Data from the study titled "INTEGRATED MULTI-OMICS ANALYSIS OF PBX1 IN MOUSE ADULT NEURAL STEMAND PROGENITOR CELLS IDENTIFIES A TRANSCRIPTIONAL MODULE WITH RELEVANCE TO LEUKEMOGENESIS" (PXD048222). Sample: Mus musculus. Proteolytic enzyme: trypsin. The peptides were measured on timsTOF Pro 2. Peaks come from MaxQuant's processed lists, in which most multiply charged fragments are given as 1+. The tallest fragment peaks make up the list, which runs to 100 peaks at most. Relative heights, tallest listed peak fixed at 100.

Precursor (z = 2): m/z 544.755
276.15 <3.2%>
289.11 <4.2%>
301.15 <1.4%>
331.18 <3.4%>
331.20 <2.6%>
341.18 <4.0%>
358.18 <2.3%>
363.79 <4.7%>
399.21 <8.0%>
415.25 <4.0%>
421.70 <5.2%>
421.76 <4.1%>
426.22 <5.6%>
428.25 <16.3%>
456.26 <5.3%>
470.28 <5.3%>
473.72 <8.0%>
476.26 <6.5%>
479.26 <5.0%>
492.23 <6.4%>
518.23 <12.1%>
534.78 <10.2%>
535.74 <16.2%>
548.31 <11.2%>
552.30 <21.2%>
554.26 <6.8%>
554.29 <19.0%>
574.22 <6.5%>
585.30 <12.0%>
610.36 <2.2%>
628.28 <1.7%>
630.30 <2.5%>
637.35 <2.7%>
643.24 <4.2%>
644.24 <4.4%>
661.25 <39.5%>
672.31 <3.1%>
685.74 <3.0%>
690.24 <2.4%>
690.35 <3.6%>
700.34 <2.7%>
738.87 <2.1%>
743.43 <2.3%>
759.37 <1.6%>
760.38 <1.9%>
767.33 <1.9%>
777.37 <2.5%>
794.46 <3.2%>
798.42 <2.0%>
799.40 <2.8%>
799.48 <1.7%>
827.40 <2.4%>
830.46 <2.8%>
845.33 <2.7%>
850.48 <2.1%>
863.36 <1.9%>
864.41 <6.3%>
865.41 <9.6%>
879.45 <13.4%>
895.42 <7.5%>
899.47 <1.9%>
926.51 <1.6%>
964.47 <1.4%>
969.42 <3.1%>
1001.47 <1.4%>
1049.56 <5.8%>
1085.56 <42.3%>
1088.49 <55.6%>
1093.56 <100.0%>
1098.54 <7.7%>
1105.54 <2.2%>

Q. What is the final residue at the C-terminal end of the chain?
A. Lysine (K).

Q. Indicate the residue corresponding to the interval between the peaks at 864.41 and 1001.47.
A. Gap: 137.06 | Match: histidine (H) | Residue mass: 137.06

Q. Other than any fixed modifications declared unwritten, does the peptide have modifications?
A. The answer is no.

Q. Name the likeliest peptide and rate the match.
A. SHSFSDPSPK
Reliability: almost certain

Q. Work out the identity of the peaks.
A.
y3	331.20
y4	428.25
y9-H2O^2	492.23
parent-H2O^2	535.74
y6	630.30
b6-H2O	643.24
b6	661.25
y7-H2O	759.37
y7	777.37
b8	845.33
y8	864.41
y9	1001.47
parent	1088.49

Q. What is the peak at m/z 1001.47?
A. What appears at m/z 1001.47 is y9, namely the last 9 residues (HSFSDPSPK), charge 1+.

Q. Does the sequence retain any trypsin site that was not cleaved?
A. Zero missed sites.

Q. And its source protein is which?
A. Mitogen-activated protein kinase kinase kinase kinase 4 (Map4k4, P97820), residues 554 to 563 (shared; other genes: 1).

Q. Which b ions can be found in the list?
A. b6 and b8.